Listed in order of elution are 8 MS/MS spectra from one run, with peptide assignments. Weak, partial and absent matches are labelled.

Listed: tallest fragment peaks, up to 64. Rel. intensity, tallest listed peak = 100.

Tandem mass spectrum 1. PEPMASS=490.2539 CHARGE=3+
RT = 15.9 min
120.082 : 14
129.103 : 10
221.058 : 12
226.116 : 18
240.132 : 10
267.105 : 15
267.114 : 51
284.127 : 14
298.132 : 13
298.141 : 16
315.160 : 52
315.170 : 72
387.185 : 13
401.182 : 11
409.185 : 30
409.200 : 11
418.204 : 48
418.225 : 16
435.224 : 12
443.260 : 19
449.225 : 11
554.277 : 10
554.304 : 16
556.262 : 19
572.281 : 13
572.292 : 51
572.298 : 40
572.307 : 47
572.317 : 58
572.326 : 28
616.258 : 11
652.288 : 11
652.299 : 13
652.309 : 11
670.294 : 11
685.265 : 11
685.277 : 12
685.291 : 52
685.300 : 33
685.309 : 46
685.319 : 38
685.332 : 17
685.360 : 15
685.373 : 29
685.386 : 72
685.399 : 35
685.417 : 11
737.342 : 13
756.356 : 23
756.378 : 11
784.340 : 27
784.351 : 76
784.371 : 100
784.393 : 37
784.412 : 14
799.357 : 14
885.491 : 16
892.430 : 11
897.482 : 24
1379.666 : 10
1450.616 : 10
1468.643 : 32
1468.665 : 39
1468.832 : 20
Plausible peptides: unknown

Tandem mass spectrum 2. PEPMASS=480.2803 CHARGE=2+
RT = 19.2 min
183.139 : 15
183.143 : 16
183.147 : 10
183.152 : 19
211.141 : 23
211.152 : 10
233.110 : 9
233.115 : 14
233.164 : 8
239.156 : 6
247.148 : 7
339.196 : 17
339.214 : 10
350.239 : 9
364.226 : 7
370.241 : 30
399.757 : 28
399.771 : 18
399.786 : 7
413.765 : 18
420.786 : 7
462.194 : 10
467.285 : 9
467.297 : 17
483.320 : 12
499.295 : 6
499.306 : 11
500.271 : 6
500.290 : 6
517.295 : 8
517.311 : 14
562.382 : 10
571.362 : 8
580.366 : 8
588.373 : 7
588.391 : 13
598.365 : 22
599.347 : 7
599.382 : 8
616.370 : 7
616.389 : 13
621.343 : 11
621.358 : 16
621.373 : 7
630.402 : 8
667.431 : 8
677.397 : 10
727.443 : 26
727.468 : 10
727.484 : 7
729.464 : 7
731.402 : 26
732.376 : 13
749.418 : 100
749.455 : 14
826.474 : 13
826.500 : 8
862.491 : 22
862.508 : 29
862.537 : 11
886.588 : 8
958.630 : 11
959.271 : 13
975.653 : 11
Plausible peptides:
#1 PIQKLFVD - 0.98
Marked peaks:
  183.15 a2
  211.14 b2
  233.12 y2
  339.20 b3
  364.23 b6^2
  370.24 int IQK
  413.77 b7^2
  467.30 b4
  483.32 int IQKL
  517.31 int QKLF
  562.38 b5-H2O
  580.37 b5
  621.36 y5
  727.44 b6
  731.40 y6-H2O
  732.38 y6-NH3
  749.42 y6
  826.50 b7
  862.51 y7

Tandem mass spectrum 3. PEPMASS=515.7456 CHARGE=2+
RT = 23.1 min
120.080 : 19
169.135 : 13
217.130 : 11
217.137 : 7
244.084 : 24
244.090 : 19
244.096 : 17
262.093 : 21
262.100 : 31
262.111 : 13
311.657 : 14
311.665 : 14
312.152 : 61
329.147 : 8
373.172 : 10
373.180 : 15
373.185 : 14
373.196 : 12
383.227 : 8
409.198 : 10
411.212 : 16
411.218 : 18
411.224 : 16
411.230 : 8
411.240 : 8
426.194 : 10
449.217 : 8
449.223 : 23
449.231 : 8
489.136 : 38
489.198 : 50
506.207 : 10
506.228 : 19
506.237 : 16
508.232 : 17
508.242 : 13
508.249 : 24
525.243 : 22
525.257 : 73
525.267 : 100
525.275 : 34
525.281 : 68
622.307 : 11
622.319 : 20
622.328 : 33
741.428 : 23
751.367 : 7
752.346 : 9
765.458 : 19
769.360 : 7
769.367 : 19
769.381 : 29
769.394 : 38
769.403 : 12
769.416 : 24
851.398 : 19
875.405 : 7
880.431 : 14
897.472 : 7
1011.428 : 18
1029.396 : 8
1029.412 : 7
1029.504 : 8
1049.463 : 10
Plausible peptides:
#1 PVDVNPFQD - 0.95
Marked peaks:
  120.08 immonium F
  169.14 a2
  244.09 y2-H2O
  262.10 y2
  312.15 b3
  329.15 int DVN
  373.19 int PFQ
  383.23 a4
  411.22 b4
  426.19 int DVNP
  489.20 y4-NH3
  506.23 y4
  508.24 b5-NH3
  525.27 b5
  622.32 b6
  751.37 b7-H2O
  752.35 b7-NH3
  769.39 b7
  880.43 b8-NH3
  897.47 b8

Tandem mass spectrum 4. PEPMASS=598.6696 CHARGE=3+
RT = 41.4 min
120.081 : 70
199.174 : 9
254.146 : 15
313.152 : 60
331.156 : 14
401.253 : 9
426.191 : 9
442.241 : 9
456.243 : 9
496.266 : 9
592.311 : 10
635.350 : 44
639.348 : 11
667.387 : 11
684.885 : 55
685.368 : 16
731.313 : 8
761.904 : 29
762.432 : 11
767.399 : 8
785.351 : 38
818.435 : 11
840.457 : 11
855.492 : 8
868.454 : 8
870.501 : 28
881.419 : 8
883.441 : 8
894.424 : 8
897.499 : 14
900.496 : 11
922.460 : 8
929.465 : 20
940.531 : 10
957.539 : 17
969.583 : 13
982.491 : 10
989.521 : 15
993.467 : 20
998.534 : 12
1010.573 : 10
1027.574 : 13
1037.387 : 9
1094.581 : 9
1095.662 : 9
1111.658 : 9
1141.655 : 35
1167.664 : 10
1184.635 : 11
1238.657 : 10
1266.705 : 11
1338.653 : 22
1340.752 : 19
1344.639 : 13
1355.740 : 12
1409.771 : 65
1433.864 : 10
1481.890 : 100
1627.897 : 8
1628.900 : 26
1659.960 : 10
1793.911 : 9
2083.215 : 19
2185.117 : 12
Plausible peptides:
#1 GEKRNTIASIAAGVLFF - 0.85
Marked peaks:
  120.08 immonium F
  313.15 y2
  635.35 b13^2
  684.89 b14^2
  870.50 b8
  897.50 prec^2
  940.53 b9-NH3
  957.54 b9
  1141.66 b11
  1481.89 b15
  1628.90 b16

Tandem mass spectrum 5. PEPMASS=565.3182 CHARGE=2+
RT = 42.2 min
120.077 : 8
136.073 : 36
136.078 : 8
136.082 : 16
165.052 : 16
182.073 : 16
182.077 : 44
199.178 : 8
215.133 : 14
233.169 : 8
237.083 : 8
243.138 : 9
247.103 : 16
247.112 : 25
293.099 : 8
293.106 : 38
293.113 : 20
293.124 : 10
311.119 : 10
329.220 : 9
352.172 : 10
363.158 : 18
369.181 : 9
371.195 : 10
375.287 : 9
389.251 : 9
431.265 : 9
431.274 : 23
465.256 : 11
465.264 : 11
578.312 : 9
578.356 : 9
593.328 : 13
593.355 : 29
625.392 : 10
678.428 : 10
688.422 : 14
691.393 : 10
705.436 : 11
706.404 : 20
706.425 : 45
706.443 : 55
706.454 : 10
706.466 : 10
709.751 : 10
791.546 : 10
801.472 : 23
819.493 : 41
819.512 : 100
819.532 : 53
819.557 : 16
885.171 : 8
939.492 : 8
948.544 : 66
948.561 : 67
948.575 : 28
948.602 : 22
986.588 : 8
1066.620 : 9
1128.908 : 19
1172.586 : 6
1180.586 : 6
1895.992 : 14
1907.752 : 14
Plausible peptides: no peptide assigned

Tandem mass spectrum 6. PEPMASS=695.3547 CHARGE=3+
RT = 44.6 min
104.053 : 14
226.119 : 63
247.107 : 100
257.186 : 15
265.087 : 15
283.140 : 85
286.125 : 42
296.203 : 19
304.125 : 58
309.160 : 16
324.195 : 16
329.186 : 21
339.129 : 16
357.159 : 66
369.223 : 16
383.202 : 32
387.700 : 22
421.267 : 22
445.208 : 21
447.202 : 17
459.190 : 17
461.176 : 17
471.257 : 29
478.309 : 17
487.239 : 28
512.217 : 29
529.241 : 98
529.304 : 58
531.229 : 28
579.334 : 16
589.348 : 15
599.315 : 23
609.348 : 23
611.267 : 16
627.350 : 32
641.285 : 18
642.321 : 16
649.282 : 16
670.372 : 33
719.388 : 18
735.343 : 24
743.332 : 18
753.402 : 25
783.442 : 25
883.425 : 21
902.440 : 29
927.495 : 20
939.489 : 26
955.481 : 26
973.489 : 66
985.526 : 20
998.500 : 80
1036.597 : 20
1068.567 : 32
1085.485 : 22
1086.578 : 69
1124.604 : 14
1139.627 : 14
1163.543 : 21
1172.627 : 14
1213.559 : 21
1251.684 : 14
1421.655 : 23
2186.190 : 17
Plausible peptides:
#1 MATPLLM(ox)QALPMGALPQGPM - 0.90
Marked peaks:
  104.05 immonium M
  247.11 y2
  283.14 int PQG
  286.13 b3-H2O
  304.13 b3
  357.16 int PMGA
  471.26 int PLLM(ox)
  512.22 y5-NH3
  529.24 y5
  599.32 int PLLM(ox)Q
  609.35 b6-H2O
  627.35 b6
  642.32 y6
  902.44 b8
  955.48 b9-H2O
  973.49 b9
  998.50 y10
  1068.57 b10-H2O
  1086.58 b10

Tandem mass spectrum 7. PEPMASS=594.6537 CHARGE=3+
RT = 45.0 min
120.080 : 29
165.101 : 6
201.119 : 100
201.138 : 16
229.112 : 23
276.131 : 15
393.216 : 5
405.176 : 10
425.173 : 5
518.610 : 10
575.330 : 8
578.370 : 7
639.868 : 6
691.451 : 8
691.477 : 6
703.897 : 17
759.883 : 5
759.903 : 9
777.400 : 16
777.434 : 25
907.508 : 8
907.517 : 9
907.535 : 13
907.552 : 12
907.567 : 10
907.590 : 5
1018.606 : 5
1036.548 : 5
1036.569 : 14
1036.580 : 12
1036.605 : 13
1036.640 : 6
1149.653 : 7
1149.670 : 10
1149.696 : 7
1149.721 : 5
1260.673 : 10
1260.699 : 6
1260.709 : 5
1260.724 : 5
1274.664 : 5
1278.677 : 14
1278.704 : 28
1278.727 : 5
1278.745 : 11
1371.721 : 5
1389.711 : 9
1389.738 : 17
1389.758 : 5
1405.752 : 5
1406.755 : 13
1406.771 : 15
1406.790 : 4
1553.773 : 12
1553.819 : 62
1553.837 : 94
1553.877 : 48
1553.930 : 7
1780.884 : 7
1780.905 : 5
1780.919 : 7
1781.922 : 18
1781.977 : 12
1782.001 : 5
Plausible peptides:
#1 DLFKELKKTNDGNIF - 0.90
Marked peaks:
  120.08 immonium F
  201.12 a2
  229.11 b2
  393.22 y3
  575.33 y10^2
  703.90 y12^2
  777.43 y13^2
  1036.55 y9
  1149.65 y10
  1260.67 y11-H2O
  1278.68 y11
  1371.72 b12-H2O
  1389.74 b12
  1406.77 y12
  1553.84 y13
  1781.98 prec

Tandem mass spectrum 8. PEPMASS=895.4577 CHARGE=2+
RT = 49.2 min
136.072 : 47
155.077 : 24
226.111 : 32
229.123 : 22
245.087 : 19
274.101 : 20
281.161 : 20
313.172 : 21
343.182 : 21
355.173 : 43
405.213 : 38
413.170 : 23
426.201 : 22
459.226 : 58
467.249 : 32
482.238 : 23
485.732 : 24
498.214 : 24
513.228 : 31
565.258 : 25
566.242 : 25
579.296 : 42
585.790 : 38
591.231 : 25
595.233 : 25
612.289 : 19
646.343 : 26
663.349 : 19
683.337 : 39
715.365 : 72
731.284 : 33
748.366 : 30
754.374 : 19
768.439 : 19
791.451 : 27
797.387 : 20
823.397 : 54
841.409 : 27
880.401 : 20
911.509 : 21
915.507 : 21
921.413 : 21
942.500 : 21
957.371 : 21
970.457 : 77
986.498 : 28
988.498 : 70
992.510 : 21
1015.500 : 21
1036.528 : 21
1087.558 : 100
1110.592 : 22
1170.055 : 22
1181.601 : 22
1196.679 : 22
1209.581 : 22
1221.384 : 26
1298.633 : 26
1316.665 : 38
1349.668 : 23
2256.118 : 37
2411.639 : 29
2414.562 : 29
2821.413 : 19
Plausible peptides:
#1 APGAESAVASFVTQLAAAE - 0.98
Marked peaks:
  226.11 b3
  405.21 int VASF
  426.20 b5
  513.23 b6
  566.24 b7-H2O
  683.34 b8
  754.37 b9
  823.40 b10-H2O
  841.41 b10
  970.46 b11-H2O
  988.50 b11
  1036.53 y10
  1087.56 b12
  1298.63 b14-H2O
  1316.67 b14

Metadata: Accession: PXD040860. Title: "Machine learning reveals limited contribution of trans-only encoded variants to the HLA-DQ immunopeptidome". The sample was obtained from Homo sapiens. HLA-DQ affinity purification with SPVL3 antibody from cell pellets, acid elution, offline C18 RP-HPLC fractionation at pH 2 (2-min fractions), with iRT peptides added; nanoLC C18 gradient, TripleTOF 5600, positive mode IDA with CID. Experimental condition: run type: fraction series; strain: IHW09013; material: HLA-homozygous B lymphoblastoid cells; medium: RPMI with 15% fetal bovine serum and sodium pyruvate; extract: HLA-DQ-bound peptides (SPVL3 antibody affinity eluate); fraction: RP-HPLC fraction 28. The spectra come from peptides that were not subjected to protease digestion. The mass spectrometer was TripleTOF 5600.